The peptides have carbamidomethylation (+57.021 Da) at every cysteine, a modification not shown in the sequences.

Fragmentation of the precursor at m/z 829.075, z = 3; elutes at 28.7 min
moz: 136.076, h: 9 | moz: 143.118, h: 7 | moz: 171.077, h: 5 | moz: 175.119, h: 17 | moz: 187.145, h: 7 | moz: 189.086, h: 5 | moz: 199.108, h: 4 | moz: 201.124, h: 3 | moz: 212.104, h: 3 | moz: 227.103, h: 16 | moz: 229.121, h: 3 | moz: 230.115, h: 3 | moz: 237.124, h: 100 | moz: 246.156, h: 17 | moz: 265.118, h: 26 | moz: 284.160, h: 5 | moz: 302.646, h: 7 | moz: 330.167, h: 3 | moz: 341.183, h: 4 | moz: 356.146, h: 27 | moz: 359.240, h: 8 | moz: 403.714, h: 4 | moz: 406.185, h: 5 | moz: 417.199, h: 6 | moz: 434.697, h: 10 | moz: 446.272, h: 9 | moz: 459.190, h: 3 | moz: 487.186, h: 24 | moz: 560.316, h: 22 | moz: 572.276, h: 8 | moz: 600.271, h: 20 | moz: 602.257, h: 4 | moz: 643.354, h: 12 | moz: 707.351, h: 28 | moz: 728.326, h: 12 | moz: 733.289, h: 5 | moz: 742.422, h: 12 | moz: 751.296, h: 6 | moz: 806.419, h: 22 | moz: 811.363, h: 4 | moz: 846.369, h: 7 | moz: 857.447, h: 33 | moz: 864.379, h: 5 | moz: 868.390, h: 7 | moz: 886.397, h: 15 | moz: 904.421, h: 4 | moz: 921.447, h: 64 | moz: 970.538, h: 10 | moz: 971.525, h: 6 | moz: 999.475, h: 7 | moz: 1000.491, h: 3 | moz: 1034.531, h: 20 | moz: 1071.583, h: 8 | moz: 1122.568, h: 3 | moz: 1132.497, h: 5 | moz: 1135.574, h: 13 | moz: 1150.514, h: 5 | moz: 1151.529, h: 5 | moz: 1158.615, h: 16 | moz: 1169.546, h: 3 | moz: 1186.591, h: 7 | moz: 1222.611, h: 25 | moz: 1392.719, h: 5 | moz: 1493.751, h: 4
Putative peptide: TYPEEMIQTGISTIDVM(+15.99)NSIAR 99%
PTMs: oxidation on M17 | Formula: C105H173N27O38S2 | Bond coverage: 17 of 21 | Precursor neutral mass: 2484.203 Da | Order taken from the database: T1-Y2, P3-M6
Peak annotations:
moz: 136.076, h: 9, ann: Y immonium | moz: 143.118, h: 7, ann: n/a | moz: 171.077, h: 5, ann: int ST-H2O | moz: 175.119, h: 17, ann: y1 | moz: 187.145, h: 7, ann: n/a | moz: 189.086, h: 5, ann: int ST | moz: 199.108, h: 4, ann: int PE-CO | moz: 201.124, h: 3, ann: int IS | moz: 212.104, h: 3, ann: int QT-H2O | moz: 227.103, h: 16, ann: int PE | moz: 229.121, h: 3, ann: int ID | moz: 230.115, h: 3, ann: int QT | moz: 237.124, h: 100, ann: a2 | moz: 246.156, h: 17, ann: y2 | moz: 265.118, h: 26, ann: b2 | moz: 284.160, h: 5, ann: n/a | moz: 302.646, h: 7, ann: n/a | moz: 330.167, h: 3, ann: int TID | moz: 341.183, h: 4, ann: n/a | moz: 356.146, h: 27, ann: int PEE | moz: 359.240, h: 8, ann: y3 | moz: 403.714, h: 4, ann: y7++ | moz: 406.185, h: 5, ann: n/a | moz: 417.199, h: 6, ann: int STID | moz: 434.697, h: 10, ann: n/a | moz: 446.272, h: 9, ann: y4 | moz: 459.190, h: 3, ann: n/a | moz: 487.186, h: 24, ann: int PEEM | moz: 560.316, h: 22, ann: y5 | moz: 572.276, h: 8, ann: n/a | moz: 600.271, h: 20, ann: int PEEMI | moz: 602.257, h: 4, ann: n/a | moz: 643.354, h: 12, ann: y6-CH4SO | moz: 707.351, h: 28, ann: y6 | moz: 728.326, h: 12, ann: int PEEMIQ | moz: 733.289, h: 5, ann: b6-H2O | moz: 742.422, h: 12, ann: y7-CH4SO | moz: 751.296, h: 6, ann: b6 | moz: 806.419, h: 22, ann: y7 | moz: 811.363, h: 4, ann: n/a | moz: 846.369, h: 7, ann: b7-H2O | moz: 857.447, h: 33, ann: y8-CH4SO | moz: 864.379, h: 5, ann: b7 | moz: 868.390, h: 7, ann: n/a | moz: 886.397, h: 15, ann: n/a | moz: 904.421, h: 4, ann: y8-NH3 | moz: 921.447, h: 64, ann: y8 | moz: 970.538, h: 10, ann: y9-CH4SO | moz: 971.525, h: 6, ann: n/a | moz: 999.475, h: 7, ann: n/a | moz: 1000.491, h: 3, ann: n/a | moz: 1034.531, h: 20, ann: y9 | moz: 1071.583, h: 8, ann: y10-CH4SO | moz: 1122.568, h: 3, ann: n/a | moz: 1132.497, h: 5, ann: b10-H2O | moz: 1135.574, h: 13, ann: y10 | moz: 1150.514, h: 5, ann: b10 | moz: 1151.529, h: 5, ann: n/a | moz: 1158.615, h: 16, ann: y11-CH4SO | moz: 1169.546, h: 3, ann: n/a | moz: 1186.591, h: 7, ann: n/a | moz: 1222.611, h: 25, ann: y11 | moz: 1392.719, h: 5, ann: y13 | moz: 1493.751, h: 4, ann: y14

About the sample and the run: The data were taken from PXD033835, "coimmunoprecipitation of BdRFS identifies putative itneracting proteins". The origin of the sample is Brachypodium distachyon. Sample conditions: material: leaf; health: healthy; extract: co-immunoprecipitation eluate, in-gel trypsin digest. Enzymatic digestion was performed using trypsin. Instrument: Q Exactive HF; fragmentation: HCD.